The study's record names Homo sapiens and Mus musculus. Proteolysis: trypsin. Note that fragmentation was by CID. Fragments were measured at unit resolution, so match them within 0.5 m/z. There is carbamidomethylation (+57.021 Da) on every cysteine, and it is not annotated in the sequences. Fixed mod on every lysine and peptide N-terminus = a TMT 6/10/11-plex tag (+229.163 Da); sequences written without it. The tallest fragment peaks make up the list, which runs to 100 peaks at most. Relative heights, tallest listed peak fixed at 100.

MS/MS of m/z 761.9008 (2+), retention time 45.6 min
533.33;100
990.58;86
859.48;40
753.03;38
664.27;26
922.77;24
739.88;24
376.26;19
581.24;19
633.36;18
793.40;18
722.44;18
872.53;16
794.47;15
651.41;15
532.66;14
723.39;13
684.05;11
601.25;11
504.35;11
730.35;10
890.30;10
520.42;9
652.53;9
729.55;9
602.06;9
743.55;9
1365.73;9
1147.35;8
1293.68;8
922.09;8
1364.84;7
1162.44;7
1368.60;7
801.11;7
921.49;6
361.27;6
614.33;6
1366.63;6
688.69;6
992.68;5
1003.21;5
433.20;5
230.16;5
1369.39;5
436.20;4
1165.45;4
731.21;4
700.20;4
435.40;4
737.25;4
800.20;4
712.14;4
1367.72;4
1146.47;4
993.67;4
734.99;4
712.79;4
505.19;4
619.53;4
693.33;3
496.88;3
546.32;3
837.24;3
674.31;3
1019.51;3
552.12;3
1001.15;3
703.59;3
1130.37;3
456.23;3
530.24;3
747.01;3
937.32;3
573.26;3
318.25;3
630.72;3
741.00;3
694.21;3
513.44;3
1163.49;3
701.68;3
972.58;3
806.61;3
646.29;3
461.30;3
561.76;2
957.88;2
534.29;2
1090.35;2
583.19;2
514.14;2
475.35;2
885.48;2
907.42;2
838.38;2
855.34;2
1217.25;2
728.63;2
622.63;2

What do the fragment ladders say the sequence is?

The neutral mass is 1521.787 Da for the 2+ precursor at m/z 761.9008.

y ions in order from the C-terminus, measured from water plus a proton (19.018):
y1 376.26: +357.24 = K(+229.16)
y2 433.20: +56.94 = G
y3 520.42: +87.22 = S
y4 633.36: +112.94 = L/I
y6 859.48: +226.12 = a gap, perhaps E + P, or L/I + L/I
y7 990.58: +131.10 = M
From the last y ion to the whole peptide (MH+): 532.21 = a gap, perhaps F + R, or M(+15.99) + R, after taking off the terminal +229.16

For the b series, read from the N-terminus and start from a proton (1.007):
b1 361.27: +360.26 = M with the terminal +229.16
b3 533.33: +172.06 = a gap, perhaps A + T, or D + G
b4 664.27: +130.94 = M
b6 890.30: +226.03 = a gap, perhaps E + P, or L/I + L/I

Partial sequence: M[172.06 Da]M[226.03 Da]LSGK. Mass does not tell L from I, so L stands for either.

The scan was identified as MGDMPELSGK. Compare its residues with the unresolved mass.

The gap of 172.06 is GD, calculated 172.048.
The gap of 226.03 is PE, calculated 226.095.
The whole peptide comes to 1521.794 Da, against 1521.787 measured.

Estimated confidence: high
Peak labels: 361.27 b1+ | 376.26 y1+ | 433.20 y2+ | 520.42 y3+ | 533.33 b3+ | 534.29 b3+ iso1 | 633.36 y4+ | 646.29 b4-H2O+ | 664.27 b4+ | 753.03 precursor-H2O++ | 859.48 y6+ | 890.30 b6+ | 972.58 y7-H2O+ | 990.58 y7+